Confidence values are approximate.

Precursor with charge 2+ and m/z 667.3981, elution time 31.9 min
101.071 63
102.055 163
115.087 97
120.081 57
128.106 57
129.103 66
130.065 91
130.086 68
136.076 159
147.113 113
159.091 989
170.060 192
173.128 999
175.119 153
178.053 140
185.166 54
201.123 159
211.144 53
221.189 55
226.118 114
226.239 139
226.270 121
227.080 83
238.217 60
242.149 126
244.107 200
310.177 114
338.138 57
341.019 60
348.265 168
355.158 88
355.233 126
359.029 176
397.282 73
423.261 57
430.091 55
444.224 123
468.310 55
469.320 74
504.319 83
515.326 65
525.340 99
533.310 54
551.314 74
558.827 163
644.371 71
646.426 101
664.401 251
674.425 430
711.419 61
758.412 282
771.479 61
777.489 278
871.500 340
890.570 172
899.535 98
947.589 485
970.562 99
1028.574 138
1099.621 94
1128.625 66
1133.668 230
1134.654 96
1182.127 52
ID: SIWGLILQIYK 99%
Elemental formula: C66H104N14O15 | Monoisotopic mass: 1332.7806 Da | Error: +0.8 ppm | Intensity explained: 53% | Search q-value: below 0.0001 | Neutral mass: 1332.782 Da | Residues whose order the peaks leave open: S1-I2
Ions assigned:
173.13,a2
159.09,immonium W
947.59,y8
777.49,y6
664.40,y5
1133.67,y9
244.11,internal WG
890.57,y7
558.83,y9-NH3²⁺
201.12,b2
136.08,immonium Y
355.23,internal ILQ
242.15,internal LQ
444.22,b4
310.18,y2
147.11,y1
551.31,y4
397.28,internal GLIL
130.09,y1-NH3
129.10,y1-H2O
101.07,immonium Q
423.26,y3
533.31,y4-H2O

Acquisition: Enzyme used for proteolysis: trypsin. The peptides were measured on Orbitrap Exploris 480.